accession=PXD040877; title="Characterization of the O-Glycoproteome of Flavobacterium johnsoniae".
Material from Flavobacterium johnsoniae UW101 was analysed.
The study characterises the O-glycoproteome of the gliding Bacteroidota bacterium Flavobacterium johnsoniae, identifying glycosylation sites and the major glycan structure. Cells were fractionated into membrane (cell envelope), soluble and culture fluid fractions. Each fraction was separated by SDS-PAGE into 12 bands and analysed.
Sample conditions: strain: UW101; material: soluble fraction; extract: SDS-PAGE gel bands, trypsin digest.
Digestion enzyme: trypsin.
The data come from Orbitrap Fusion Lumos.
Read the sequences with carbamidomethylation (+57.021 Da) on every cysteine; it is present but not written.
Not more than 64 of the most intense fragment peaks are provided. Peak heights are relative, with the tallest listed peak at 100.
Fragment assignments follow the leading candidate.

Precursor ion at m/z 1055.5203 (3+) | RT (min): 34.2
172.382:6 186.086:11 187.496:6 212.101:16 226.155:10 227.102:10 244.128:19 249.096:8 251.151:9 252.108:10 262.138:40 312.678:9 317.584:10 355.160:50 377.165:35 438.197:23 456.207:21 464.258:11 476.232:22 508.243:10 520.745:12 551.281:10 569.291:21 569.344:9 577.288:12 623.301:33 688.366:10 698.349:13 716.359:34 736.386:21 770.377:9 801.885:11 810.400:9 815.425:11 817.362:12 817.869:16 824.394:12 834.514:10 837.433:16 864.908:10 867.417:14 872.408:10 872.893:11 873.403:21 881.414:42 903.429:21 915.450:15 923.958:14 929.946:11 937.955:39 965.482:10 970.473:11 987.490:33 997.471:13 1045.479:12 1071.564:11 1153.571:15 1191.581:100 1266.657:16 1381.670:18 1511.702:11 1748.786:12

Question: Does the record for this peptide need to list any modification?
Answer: No.

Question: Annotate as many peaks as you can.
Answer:
262.138	y2 +DK
377.165	y3 +D
476.232	y4 +V
623.301	y5 +F
736.386	y6 +L
837.433	y7 +T
965.482	y8 +Q
1191.581	y10 +PE
226.155	b2 +KP
903.429	b8
520.745	b9^2 +H
1153.571	b10 +L
577.288	b10^2
1266.657	b11 +I
1381.670	b12 +D
824.394	b14^2 +EH
881.414	b15^2 +N
937.955	b16^2 +L
987.490	b17^2 +V
244.128	y2-H2O
508.243	b5-NH3
872.408	b15-H2O^2
872.893	b15-NH3^2
186.086	internal-NA
212.101	internal-PN
227.102	internal-PE
251.151	internal-HL
252.108	internal-HN
355.160	internal-PEQ
456.207	internal-PEQT
464.258	internal-HNLV
569.291	internal-PEQTL
716.359	internal-PEQTLF

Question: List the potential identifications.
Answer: KPNANSYQHLIDEHNLVPEQTLFVDDK
Assignment confidence: almost certain, 99%
Close rivals: -

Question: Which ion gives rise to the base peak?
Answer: The signal at m/z 1191.581 is annotated y10: the last 10 residues (PEQTLFVDDK), charge 1+.

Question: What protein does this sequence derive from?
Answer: HAD-superfamily hydrolase, subfamily IA, variant 3 (Fjoh_0002, A5FP25), residues 141 to 167.

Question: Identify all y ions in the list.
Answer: y2, y3, y4, y5, y6, y7, y8 and y10.